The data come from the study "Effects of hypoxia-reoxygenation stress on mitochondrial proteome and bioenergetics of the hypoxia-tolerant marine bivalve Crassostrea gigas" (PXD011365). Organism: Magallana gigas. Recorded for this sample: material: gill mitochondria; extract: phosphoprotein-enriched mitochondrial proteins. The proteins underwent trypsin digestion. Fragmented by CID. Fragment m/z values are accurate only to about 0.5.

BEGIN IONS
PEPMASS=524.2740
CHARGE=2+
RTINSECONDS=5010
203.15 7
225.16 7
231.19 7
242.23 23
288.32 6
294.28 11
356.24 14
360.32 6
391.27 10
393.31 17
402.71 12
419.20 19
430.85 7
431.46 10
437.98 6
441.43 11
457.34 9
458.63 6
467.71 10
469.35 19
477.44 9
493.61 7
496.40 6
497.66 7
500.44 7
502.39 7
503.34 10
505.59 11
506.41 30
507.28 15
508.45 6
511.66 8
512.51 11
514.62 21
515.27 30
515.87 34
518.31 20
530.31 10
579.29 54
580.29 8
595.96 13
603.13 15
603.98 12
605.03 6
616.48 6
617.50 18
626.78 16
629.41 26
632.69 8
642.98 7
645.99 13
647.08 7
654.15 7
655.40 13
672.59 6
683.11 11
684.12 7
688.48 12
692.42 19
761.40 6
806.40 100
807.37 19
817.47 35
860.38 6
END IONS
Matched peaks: 393.31 is y_3; 579.29 is y_4; 692.42 is y_5; 806.40 is y_6; 242.23 is b_2; 356.24 is b_3; 469.35 is b_4; 655.40 is b_5; 225.16 is b_2-NH3; 515.27 is p-H2O^2; 580.29 is y_4 13C; 807.37 is y_6 13C
Best match: IQNIWSMR (0.99)
Modifications: none | Share of listed intensity explained: 35% | Measured neutral mass: 1046.533 Da | Residues the ladder does not order: I1-Q2, S6-R8